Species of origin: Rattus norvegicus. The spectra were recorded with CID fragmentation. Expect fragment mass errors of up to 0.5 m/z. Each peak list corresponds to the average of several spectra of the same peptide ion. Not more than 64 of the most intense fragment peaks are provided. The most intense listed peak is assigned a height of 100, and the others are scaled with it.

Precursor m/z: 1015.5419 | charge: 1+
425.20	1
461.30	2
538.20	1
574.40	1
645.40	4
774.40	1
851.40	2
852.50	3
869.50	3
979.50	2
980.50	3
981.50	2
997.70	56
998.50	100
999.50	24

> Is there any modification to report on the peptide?
The answer is no.

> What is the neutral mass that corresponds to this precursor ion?
1014.535 Da, which is the difference m/z − 1.00728 multiplied by 1.

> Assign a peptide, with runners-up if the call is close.
  QLEALGQEK (99%)

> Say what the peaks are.
998.50 [p-NH3], 997.70 [p-H2O], 645.40 [y6], 852.50 [b8-NH3], 461.30 [y4], 851.40 [b8-H2O]

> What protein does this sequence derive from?
Keratin, type II cytoskeletal 8 (Krt8, Q10758), residues 150 to 158.